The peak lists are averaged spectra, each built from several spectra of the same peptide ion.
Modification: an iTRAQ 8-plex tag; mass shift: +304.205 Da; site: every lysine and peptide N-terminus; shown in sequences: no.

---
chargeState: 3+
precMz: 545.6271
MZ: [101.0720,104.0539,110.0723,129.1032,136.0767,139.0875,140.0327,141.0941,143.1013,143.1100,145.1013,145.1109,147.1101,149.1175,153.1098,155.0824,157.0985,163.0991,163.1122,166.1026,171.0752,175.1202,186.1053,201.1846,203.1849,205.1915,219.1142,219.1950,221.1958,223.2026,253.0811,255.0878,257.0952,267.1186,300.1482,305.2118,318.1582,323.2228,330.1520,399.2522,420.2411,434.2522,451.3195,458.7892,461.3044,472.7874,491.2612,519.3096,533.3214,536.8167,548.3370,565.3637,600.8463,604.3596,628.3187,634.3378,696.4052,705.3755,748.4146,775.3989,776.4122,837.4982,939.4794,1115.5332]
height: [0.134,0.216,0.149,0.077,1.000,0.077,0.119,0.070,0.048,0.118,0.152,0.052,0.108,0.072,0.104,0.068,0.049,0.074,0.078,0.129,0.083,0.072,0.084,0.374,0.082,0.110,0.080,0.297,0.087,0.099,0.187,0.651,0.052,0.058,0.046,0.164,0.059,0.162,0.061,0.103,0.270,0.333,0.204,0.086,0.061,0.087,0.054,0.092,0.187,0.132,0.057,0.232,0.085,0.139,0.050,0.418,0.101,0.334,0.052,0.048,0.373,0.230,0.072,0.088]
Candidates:
- DVDAAYMNK (confidence 99%)
Elemental formula: C57[13C]14H115N17[15N]2O22S | Cleavages seen: 8 of 8 | Order not fixed by the main ion series: none
What each peak is: 104.0539: immonium M, 136.0767: immonium Y, 305.2118: whole tag, 420.2411: b_1, 451.3195: y_1, 519.3096: b_2, 548.3370: y_2-NH3, 565.3637: y_2, 634.3378: b_3, 696.4052: y_3, 705.3755: b_4, 748.4146: a_5, 776.4122: b_5, 939.4794: b_6

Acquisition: The sample comes from Escherichia coli. Precursors were fragmented using HCD.